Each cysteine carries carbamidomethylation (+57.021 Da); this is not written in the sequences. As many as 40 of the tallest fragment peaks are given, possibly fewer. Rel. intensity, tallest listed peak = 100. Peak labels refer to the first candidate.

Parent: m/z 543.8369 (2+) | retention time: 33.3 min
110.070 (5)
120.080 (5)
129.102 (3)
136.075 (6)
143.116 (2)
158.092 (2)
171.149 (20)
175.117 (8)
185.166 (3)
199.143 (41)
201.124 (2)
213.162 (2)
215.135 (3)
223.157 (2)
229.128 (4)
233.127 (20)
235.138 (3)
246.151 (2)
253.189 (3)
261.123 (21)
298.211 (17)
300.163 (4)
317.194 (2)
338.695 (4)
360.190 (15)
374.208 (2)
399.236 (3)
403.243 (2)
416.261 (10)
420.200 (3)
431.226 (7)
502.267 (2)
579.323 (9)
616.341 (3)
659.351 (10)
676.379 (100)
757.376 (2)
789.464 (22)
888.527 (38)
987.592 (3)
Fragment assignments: 676.379 y6, 199.143 b2, 888.527 y8, 789.464 y7, 261.123 internal-PY, 233.127 internal-PY-CO, 171.149 a2, 298.211 b3, 360.190 internal-PYV, 416.261 y4, 659.351 y6-NH3, 579.323 y5, 175.117 y1, 431.226 internal-PYVA, 136.075 imm. Y, 338.695 y6^2, 229.128 y2-NH3, 300.163 y3-NH3, 987.592 y9, 399.236 y4-NH3, 158.092 y1-NH3, 502.267 internal-PYVAA, 317.194 y3, 374.208 internal-IPY
Leading candidate: VVVIPYVAAR, probability 0.99
Modifications: none; Molecular formula: C52H87N13O12; Calculated mass: 1085.6597 Da; Bond coverage: 8 of 9; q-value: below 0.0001; Protein: Acetoacetyl-CoA synthetase (AACS, G1T5H7); Residues whose order the peaks leave open: none

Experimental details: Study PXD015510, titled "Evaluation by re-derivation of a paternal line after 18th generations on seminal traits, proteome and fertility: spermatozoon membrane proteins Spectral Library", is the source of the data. Sample species: Oryctolagus cuniculus cuniculus. Experimental condition: strain: paternal line R; material: spermatozoa. Peptides were produced with trypsin as the protease. The instrument in this experiment was TripleTOF 5600.